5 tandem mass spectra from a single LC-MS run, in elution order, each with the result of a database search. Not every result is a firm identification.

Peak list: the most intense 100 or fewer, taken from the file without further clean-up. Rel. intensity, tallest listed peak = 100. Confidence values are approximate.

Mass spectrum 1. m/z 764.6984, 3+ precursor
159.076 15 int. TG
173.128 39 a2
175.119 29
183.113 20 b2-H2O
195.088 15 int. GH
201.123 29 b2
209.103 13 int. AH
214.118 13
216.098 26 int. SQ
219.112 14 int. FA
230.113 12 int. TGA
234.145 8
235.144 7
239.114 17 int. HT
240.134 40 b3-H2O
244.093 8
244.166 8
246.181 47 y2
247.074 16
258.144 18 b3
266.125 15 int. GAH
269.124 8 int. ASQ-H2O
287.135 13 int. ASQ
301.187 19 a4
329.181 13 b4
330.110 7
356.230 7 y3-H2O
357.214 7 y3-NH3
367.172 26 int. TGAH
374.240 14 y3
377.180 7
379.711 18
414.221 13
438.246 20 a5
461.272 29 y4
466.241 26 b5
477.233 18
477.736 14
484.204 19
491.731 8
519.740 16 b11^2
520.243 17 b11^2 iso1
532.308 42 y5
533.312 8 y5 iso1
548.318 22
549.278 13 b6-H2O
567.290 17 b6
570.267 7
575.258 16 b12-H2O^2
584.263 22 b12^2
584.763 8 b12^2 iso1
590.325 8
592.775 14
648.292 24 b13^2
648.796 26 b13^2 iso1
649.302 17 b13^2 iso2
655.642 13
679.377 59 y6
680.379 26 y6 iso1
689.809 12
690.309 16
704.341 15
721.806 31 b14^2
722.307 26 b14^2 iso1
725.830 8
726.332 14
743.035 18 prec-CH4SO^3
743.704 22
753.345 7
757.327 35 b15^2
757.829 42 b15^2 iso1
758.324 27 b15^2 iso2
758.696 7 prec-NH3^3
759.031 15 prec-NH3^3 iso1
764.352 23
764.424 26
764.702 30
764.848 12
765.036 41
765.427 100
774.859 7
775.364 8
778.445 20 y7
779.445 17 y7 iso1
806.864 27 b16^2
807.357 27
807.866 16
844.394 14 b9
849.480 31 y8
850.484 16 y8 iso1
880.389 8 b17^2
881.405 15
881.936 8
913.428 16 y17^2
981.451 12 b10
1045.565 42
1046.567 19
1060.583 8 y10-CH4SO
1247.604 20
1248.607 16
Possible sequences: {"VTGAHTYGGHGEQM[Oxidation]AVFASQVK selected as M+1": "99%"}
Bonds covered: 17 of 21; Precursor neutral mass: 2291.073 Da (M+1 peak)

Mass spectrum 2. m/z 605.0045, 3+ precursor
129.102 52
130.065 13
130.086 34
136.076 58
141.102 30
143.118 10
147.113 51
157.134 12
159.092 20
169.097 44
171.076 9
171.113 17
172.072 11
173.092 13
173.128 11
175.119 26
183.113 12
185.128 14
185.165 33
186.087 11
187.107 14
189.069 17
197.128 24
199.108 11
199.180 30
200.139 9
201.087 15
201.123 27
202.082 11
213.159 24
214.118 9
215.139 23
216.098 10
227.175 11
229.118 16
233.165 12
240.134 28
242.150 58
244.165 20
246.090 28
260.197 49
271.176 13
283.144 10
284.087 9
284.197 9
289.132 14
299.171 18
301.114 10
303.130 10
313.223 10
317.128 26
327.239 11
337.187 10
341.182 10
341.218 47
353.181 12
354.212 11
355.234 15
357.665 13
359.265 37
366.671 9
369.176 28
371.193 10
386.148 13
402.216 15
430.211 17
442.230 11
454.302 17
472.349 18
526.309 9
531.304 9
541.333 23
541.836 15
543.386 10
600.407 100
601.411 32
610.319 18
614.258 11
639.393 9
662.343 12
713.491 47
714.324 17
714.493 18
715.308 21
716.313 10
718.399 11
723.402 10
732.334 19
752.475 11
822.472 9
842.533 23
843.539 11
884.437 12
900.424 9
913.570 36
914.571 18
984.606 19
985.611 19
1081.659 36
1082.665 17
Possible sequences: not identified
Precursor neutral mass: 1811.992 Da

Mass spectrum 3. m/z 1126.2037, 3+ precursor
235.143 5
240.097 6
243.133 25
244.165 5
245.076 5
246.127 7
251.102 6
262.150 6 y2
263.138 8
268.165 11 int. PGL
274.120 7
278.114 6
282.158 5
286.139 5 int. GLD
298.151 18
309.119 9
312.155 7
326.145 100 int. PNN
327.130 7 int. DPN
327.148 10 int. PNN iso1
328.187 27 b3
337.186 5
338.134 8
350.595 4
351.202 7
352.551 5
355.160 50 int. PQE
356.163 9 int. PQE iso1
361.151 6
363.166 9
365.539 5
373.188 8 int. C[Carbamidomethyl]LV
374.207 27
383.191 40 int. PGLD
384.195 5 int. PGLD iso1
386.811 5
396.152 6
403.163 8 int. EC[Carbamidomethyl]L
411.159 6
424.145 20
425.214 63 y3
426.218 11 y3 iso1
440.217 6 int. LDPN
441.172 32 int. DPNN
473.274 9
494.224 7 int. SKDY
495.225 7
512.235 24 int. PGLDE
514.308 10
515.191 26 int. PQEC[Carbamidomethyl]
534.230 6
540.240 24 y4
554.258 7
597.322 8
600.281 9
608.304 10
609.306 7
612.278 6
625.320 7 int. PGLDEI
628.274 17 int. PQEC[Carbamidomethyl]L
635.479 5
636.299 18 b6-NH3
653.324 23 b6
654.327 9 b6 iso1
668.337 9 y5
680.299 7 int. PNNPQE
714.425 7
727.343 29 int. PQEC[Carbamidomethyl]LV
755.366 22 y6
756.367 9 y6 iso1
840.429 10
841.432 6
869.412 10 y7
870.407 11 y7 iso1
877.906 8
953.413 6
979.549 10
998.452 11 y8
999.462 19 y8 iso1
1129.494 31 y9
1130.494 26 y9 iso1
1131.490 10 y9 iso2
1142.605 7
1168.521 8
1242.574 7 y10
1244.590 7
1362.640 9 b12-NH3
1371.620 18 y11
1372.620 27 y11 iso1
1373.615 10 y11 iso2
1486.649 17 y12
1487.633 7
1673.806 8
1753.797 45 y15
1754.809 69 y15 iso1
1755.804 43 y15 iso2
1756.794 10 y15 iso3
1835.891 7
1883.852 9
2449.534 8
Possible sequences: {"VLDPNNPQEC[Carbamidomethyl]LVLEPGLDEIMENSKDYSR selected as M+2": "95%"}
Bonds covered: 14 of 28; Precursor neutral mass: 3375.589 Da (M+2 peak)

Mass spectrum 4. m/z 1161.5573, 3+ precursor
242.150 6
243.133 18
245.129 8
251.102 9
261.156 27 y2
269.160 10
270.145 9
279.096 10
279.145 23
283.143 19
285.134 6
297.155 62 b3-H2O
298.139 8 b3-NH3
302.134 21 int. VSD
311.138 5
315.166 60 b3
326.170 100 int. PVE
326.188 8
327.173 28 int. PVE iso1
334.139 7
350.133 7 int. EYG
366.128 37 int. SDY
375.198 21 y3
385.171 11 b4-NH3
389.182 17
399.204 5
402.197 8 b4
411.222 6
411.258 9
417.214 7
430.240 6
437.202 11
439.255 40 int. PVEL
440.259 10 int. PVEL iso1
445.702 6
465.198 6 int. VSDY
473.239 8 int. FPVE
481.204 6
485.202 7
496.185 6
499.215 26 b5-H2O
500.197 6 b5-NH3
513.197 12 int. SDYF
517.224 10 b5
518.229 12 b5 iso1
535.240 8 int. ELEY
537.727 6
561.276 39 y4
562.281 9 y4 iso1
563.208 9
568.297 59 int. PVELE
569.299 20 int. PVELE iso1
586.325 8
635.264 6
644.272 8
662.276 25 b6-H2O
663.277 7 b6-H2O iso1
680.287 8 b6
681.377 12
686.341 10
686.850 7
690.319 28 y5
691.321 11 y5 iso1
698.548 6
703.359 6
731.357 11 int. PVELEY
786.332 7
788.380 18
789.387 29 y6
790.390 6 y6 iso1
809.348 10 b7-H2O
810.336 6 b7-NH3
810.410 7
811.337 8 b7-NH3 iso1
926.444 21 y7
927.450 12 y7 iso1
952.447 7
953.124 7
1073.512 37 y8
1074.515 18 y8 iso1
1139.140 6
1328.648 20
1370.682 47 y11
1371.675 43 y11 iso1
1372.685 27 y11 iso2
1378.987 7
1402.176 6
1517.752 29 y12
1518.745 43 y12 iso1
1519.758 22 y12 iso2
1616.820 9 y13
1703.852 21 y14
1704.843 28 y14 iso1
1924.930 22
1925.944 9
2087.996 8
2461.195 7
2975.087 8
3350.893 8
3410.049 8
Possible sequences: {"NTVSDYFPVELEYGYSVFPTVFHVEWNNK selected as M+2": "99%"}
Bonds covered: 15 of 28; Precursor neutral mass: 3481.650 Da (M+2 peak)

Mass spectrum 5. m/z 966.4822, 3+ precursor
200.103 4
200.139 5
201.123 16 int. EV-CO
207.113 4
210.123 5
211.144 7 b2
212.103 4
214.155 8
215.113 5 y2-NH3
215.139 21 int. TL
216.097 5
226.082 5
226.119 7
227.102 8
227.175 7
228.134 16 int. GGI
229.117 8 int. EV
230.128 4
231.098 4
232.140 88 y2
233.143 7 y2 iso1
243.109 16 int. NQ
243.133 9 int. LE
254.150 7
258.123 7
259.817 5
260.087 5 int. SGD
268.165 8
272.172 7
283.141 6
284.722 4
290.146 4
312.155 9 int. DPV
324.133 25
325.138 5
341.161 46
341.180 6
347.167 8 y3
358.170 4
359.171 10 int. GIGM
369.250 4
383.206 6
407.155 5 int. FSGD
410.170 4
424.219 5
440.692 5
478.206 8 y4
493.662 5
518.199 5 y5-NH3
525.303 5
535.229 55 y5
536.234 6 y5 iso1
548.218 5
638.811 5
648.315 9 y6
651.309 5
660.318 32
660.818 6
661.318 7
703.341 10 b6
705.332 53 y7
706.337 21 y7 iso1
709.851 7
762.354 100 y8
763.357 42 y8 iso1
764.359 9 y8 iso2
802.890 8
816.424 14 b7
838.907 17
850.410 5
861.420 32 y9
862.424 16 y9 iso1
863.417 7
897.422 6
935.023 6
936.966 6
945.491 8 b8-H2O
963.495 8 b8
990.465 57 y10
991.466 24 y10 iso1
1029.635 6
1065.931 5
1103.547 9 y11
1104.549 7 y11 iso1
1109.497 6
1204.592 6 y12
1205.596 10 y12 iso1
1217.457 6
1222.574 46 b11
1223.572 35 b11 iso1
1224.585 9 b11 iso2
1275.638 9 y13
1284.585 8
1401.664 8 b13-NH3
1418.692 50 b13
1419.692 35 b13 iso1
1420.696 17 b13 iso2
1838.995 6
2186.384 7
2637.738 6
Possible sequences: {"IPSYNQLFSGDPVW[Oxidation]ATLEVGGIGMDGR selected as M+2": "75%"}
Precursor neutral mass: 2896.425 Da (M+2 peak)

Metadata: The peptides result from digestion with trypsin. Data were collected with HCD fragmentation on Q Exactive.